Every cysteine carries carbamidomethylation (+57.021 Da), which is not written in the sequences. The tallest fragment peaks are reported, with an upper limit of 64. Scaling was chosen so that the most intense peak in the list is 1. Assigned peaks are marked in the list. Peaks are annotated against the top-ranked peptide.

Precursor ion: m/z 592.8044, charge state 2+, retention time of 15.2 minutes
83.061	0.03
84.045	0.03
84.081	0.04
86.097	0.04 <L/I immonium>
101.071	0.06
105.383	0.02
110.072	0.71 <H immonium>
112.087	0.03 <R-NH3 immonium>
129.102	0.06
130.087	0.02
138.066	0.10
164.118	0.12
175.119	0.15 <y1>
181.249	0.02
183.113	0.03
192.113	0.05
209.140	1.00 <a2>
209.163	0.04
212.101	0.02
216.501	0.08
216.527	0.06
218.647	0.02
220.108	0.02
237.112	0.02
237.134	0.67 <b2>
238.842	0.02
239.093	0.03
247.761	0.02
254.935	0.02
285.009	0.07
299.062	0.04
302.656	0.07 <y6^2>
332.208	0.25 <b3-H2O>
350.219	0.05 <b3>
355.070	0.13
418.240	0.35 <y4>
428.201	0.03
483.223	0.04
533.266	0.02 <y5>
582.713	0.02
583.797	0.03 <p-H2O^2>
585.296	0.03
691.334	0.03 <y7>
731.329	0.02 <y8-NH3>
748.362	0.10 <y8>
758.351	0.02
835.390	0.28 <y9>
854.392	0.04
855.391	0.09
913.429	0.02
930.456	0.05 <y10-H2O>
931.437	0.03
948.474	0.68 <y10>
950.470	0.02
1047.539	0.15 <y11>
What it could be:
#1 HVLSGSADGSVR [near certain, 99%]
Mods: none; Theoretical neutral mass: 1183.5945 Da; Matched intensity: 76%; Bond coverage: 9 of 11; Taxon: Echinococcus multilocularis; Order not shown by the fragments: G9-V11

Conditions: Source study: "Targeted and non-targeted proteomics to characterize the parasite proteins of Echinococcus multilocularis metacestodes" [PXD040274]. The sample was obtained from Echinococcus multilocularis. The sample: material: metacestode vesicle tissue; method: nanoLC C18, Q Exactive, data-dependent label-free. The peptides come from proteins digested with trypsin. The spectra were recorded with HCD fragmentation.